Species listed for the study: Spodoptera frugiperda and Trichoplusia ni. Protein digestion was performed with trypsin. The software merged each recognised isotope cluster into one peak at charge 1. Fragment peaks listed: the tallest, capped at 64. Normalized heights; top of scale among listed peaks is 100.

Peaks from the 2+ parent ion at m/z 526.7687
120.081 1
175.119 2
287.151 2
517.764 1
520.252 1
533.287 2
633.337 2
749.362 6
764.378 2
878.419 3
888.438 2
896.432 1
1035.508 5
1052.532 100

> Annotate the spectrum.
imm(F) 120.081 | y1 175.119 | b2-NH3 287.151 | precursor-H2O++ 517.764 | b4 520.252 | y4 533.287 | b5 633.337 | y6 749.362 | b6 764.378 | b7 878.419 | y7-NH3 888.438 | precursor 1052.532

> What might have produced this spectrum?
FRSELMNR
P(correct): 99%
Runners-up: n/a

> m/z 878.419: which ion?
m/z 878.419 = b7; the first 7 residues (FRSELMN), charge 1+.

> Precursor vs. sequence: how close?
The error is -0.4 ppm relative to the theoretical m/z of 526.7689.

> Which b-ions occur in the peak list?
b4, b5, b6 and b7.

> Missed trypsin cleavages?
1, after R2.